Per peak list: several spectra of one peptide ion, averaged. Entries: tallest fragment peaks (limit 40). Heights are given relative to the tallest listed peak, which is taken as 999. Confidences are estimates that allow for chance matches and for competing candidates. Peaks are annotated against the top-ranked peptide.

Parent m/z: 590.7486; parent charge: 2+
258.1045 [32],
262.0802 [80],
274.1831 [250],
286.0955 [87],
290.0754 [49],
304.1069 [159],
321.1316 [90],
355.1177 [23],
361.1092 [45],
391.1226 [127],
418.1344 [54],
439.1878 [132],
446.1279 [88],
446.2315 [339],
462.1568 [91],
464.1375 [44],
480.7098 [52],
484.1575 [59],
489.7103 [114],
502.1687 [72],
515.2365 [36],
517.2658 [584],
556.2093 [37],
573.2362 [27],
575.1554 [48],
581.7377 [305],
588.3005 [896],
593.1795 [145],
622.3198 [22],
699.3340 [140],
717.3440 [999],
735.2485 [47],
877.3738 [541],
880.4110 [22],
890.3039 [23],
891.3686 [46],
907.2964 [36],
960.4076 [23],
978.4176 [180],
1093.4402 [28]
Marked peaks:
274.18 y2
446.23 y4
517.27 y5
588.30 y6
717.34 y7
877.37 y8
439.19 y8++
978.42 y9
489.71 y9++
1093.44 y10
304.11 b3
464.14 b4
593.18 b5
735.25 b7
907.30 b9
699.33 y7-H2O
960.41 y9-H2O
480.71 y9-H2O++
286.10 b3-H2O
446.13 b4-H2O
581.74 p-H2O++
262.08 int. TC(cam)
290.08 int. C(cam)E
361.11 int. C(cam)EA
391.12 int. TC(cam)E
462.16 int. TC(cam)EA
Sequence: SDTC(cam)EAAGDVR
Estimated probability: 99%
Calculated monoisotopic mass: 1179.4826 Da
Cleavages seen: 8 of 10
Order not shown by the fragments: G8-D9, V10-R11

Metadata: The biological material was derived from Zea mays. MS2 fragmentation method: CID.